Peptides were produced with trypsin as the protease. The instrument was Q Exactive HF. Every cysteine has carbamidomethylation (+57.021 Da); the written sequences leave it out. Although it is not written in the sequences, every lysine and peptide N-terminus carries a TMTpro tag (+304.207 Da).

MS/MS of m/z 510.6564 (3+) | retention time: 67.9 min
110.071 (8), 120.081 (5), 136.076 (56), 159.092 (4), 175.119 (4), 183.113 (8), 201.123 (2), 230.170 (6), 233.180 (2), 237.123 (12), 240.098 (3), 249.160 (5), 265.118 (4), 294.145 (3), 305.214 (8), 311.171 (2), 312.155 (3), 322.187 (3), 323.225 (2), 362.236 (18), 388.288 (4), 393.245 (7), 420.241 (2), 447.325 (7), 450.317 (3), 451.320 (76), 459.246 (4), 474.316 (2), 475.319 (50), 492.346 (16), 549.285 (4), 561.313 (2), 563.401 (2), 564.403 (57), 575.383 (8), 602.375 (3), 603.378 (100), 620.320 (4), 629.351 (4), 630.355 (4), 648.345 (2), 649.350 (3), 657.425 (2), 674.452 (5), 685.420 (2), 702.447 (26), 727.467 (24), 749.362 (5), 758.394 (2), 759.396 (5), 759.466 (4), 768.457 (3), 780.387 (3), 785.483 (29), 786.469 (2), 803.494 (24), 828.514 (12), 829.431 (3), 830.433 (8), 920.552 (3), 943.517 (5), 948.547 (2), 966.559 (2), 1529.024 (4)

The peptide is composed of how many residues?
Residues: 8.

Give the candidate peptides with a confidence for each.
GLQVTYLK
Probability correct: 99%

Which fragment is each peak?
b3 603.378
y1 451.320
y2 564.403
immonium Y 136.076
b2 475.319
b5-H2O 785.483
b4 702.447
b5 803.494
y3 727.467
b1 362.236
internal TY-CO 237.123
y4 828.514
internal VT-H2O 183.113
cleaved tag 305.214
a3 575.383
a2 447.325
a4 674.452
internal TY 265.118
internal VT 201.123
b6-H2O 948.547
b6 966.559
b5-NH3 786.469
b4-NH3 685.420

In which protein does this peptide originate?
ArfGAP with dual PH domains 1 (Adap1, A0A8I5ZRW6), residues 244 to 251; number of other genes with the same peptide: 2.

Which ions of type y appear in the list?
y1, y2, y3 and y4.

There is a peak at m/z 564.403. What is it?
The peak at m/z 564.403 belongs to y2, i.e. the last 2 residues (LK), charge 1+.

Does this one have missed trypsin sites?
None present.